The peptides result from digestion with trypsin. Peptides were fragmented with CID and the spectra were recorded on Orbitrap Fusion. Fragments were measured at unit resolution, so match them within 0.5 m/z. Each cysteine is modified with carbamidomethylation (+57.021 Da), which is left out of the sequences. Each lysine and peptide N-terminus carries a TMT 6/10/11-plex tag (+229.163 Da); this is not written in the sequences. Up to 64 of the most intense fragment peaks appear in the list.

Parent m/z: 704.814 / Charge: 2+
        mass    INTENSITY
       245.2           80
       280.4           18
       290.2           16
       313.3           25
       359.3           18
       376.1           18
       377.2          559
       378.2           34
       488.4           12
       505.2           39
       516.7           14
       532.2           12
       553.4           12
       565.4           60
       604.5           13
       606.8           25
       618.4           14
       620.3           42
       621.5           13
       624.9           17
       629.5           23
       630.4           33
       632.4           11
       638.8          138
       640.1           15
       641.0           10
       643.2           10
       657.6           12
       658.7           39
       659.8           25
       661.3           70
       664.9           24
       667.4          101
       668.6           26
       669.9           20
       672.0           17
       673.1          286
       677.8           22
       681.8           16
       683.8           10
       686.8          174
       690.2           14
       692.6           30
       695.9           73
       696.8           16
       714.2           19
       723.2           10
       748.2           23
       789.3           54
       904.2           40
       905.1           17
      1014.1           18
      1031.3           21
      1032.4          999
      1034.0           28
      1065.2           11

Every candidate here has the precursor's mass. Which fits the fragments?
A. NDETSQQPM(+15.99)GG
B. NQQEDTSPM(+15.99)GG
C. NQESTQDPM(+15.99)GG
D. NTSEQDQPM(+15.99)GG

Option D: NTSEQDQPM(+15.99)GG. Matched fragment ions of the b and y series: 6 for A, 5 for B, 6 for C and 11 for D.

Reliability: 0.98
What each peak is: y4 = 377.2 | y4 M+1 = 378.2 | y5 = 505.2 | y6 = 620.3 | y6 M+1 = 621.5 | b4 = 661.3 | parent-H2O++ = 695.9 | y7 = 748.2 | b5 = 789.3 | b6 = 904.2 | b6 M+1 = 905.1 | b7 = 1032.4